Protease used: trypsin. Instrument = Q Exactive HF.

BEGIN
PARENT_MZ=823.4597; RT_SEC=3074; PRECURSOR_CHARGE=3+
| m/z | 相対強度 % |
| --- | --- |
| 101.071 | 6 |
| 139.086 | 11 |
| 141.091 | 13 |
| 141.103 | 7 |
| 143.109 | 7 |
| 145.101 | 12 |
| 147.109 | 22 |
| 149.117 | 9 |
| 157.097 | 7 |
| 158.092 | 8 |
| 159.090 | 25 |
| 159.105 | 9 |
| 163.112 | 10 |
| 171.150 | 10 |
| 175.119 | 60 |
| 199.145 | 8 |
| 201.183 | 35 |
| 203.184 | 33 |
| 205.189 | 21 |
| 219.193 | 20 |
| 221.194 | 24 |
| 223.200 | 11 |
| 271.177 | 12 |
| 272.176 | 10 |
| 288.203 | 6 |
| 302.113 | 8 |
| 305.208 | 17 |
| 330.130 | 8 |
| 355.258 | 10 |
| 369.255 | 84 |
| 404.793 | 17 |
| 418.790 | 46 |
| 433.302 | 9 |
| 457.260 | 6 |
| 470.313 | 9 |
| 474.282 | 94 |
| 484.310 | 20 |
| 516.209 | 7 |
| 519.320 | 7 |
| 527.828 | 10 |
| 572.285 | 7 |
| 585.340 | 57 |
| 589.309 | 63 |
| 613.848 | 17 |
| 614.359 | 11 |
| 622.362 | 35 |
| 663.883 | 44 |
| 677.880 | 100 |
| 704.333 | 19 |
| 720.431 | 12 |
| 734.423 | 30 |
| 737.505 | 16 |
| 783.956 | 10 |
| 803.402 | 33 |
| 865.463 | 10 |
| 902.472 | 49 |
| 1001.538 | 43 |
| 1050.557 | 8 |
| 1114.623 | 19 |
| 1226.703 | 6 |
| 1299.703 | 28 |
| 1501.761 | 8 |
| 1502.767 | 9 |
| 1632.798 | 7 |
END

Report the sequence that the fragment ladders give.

A neutral mass of 2467.357 Da follows from the precursor at m/z 823.4597 with charge 3+.

Here is the y series, read from the C-terminus and starting from water plus a proton (19.018):
y1 175.119: +156.101 = R
y2 288.203: +113.084 = L/I
y3 474.282: +186.079 = W
y4 589.309: +115.027 = D
y5 704.333: +115.024 = D
y6 803.402: +99.069 = V
y7 902.472: +99.070 = V
y8 1001.538: +99.066 = V
y9 1114.623: +113.085 = L/I
y11 1299.703: +185.080 = a gap that could be A + N, or G + Q
y13 1501.761: +202.058 = a gap that could be A + M, or D + S
y14 1632.798: +131.037 = M
Step from the final y ion to the whole peptide (MH+): 835.57 = a gap that could be K(+304.21) + V, after taking off the terminal +304.21

We read the b series from the N-terminus, starting from a proton (1.007):
b1 737.505: +736.498 = K(+304.21) with the terminal +304.21
b(n) 1226.703: +489.198 = an unread stretch

Between the cleavages of b 737.505 and y 1632.798, by the precursor mass: 99.07 = V
Between the cleavages of b 1226.703 and y 1299.703, by the precursor mass: 57.03 = G
Between the cleavages of b 1226.703 and y 1114.623, by the precursor mass: 128.05 = Q

These steps get as far as (itraq8)-K(itraq8)VM[gap 202.058]GQLVVVDDWLR, leaving the gaps open. Mass does not tell L from I, so L stands for either.

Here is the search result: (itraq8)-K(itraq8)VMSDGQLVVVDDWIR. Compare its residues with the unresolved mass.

202.058: SD, 202.059 by calculation
The whole peptide comes to 2467.372 Da, against 2467.357 measured.

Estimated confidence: 99%
Peaks accounted for: b7^2 at 677.880 | y3 at 474.282 | b1^2 at 369.255 | y4 at 589.309 | y1 at 175.119 | b5^2 at 585.340 | y7 at 902.472 | b2^2 at 418.790 | y8 at 1001.538 | y6 at 803.402 | b8^2 at 734.423 | y11 at 1299.703 | Imm-W at 159.090 | b3^2 at 484.310 | y9 at 1114.623 | y5 at 704.333 | b6^2 at 613.848 | b1 at 737.505 | y2-17 at 271.177 | b9^2 at 783.956 | b4^2 at 527.828 | internal-VV-28 at 171.150 | y13+i at 1502.767 | y13 at 1501.761 | internal-VDD at 330.130 | y1-17 at 158.092 | internal-VV at 199.145 | internal-DW at 302.113 | y4-17 at 572.285 | b4-17^2 at 519.320 | y14 at 1632.798 | internal-VDDW at 516.209 | y2 at 288.203 | b6 at 1226.703 | Imm-Q at 101.071 | y3-17 at 457.260